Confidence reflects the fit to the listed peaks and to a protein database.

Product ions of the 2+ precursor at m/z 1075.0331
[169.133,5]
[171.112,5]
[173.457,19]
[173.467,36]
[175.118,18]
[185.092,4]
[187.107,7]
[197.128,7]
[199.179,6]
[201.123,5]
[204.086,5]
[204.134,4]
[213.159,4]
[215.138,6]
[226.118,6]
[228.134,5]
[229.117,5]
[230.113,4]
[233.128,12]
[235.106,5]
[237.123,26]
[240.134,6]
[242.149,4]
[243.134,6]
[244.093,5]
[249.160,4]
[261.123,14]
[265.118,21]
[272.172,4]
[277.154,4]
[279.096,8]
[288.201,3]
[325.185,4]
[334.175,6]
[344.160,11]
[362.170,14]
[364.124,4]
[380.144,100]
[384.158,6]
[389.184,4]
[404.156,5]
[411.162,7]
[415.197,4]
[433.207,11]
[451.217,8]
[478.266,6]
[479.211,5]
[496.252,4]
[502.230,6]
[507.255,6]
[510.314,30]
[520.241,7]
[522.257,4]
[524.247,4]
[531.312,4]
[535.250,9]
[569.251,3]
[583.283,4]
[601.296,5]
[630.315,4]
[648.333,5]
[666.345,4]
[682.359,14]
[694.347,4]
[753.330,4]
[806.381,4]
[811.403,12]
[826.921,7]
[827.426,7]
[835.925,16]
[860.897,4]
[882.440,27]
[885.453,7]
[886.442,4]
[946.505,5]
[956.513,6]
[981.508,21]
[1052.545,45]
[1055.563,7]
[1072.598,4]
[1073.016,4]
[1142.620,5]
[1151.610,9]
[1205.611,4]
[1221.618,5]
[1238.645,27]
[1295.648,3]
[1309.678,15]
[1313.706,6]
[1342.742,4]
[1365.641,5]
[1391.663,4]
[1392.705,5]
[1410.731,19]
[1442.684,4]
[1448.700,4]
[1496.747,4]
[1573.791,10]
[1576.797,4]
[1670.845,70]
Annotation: y1 +R 175.118, y4 +HVV 510.314, y6 +GD 682.359, y7 +E 811.403, y8 +A 882.440, y9 +V 981.508, y10 +A 1052.545, y11 +V 1151.610, y12 +S 1238.645, y13 +A 1309.678, y14 +T 1410.731, y15 +Y 1573.791, y16 +P 1670.845, y16++ 835.925, y17++ +V 885.453, b2 +TY 265.118, b3 +D 380.144, b4 +V 479.211, y12-NH3 1221.618, y16-H2O++ 826.921, a2 237.123, a4 451.217, VP-CO internal 169.133, VA internal 171.112, SV internal 187.107, VP internal 197.128, PY-CO internal 233.128, AVA internal 242.149, PY internal 261.123, YD internal 279.096, PYT-H2O internal 344.160, PYT internal 362.170, PYTA internal 433.207, PYTAS internal 520.241, y16-H2O++ isotope 827.426
Potential peptides:
1. TYDVPYTASVAVAEGDHVVR (prob. 99%)
Mods: none
Calculated mass: 2148.0487 Da
Backbone bonds with an ion: 15 of 19
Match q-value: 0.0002
Precursor neutral mass: 2148.052 Da

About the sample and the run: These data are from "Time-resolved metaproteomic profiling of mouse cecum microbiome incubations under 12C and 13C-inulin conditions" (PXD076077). Digestion protease: trypsin. Instrument = Orbitrap Fusion; fragmentation = HCD.